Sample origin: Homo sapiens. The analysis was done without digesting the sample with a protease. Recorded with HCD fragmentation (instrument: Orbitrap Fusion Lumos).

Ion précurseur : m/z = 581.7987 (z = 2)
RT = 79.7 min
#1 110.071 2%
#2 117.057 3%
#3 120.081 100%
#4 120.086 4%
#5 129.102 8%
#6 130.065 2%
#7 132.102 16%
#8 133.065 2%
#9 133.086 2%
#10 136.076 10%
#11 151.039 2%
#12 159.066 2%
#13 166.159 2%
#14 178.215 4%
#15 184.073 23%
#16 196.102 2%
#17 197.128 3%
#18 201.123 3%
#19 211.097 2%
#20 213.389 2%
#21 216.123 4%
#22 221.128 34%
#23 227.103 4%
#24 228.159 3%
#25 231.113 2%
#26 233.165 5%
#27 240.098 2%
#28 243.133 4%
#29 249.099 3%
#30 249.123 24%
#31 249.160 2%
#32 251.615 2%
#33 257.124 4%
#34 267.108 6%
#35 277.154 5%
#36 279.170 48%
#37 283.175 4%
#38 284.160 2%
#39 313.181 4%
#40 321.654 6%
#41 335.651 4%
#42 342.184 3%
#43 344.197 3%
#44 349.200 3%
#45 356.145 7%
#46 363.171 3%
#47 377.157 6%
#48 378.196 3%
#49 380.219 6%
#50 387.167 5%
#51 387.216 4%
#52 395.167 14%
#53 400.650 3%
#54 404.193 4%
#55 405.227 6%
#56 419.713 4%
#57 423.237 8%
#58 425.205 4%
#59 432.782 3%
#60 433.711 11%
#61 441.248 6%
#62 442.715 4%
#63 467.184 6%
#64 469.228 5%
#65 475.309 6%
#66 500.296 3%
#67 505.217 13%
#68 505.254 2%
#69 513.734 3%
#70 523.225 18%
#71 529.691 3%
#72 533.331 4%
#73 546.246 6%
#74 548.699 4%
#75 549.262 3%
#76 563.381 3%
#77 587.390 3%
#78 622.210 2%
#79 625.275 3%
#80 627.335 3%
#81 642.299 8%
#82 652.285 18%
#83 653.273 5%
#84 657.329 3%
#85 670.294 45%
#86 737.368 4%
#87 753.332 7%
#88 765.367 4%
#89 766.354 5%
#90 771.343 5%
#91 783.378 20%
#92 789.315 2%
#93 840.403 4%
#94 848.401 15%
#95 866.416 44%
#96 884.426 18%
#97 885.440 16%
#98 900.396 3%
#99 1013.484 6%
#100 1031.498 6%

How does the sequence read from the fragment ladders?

From precursor m/z 581.7987 and charge 2+, the neutral mass comes to 1161.583 Da.

y-ion ladder, read starting at the C-terminus, from H2O plus a proton (19.018):
y1 132.102: +113.084 = L/I
y2 279.170: +147.068 = F
y3 380.219: +101.049 = T
Final y -> MH+: 782.37 = a stretch of undetermined residues

With a proton (1.007) as the starting point, the b ladder from the N-terminus reads:
b2 267.108: +266.101 = a mass that would fit E + H
b3 395.167: +128.059 = Q
b4 523.225: +128.058 = Q
b5 670.294: +147.069 = F
b6 783.378: +113.084 = L/I
b7 884.426: +101.048 = T
b8 1031.498: +147.072 = F
From the last b ion to the whole peptide (MH+, less water): 113.08 = L/I

Together the steps give [gap 266.101]QQFLTFL, with each open stretch written as its mass. L stands for leucine or isoleucine, which have the same mass.

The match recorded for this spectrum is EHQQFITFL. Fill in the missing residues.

EH accounts for the 266.101 gap (calc. 266.102).
Its calculated mass is 1161.582 Da, and the precursor gives 1161.583.

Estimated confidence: confident
Annotated peaks:
- 110.071: imm(H)
- 120.081: imm(F)
- 132.102: y1
- 221.128: TF-28 internal
- 231.113: TF-18 internal
- 249.099: b2-18
- 249.123: TF internal
- 257.124: QQ internal
- 267.108: b2
- 279.170: y2
- 335.651: b5^2
- 377.157: b3-18
- 380.219: y3
- 395.167: b3
- 404.193: QQF internal
- 433.711: b7-18^2
- 442.715: b7^2
- 505.217: b4-18
- 523.225: b4
- 642.299: a5
- 652.285: b5-18
- 653.273: b5-17
- 670.294: b5
- 765.367: b6-18
- 766.354: b6-17
- 783.378: b6
- 866.416: b7-18
- 884.426: b7
- 1013.484: b8-18
- 1031.498: b8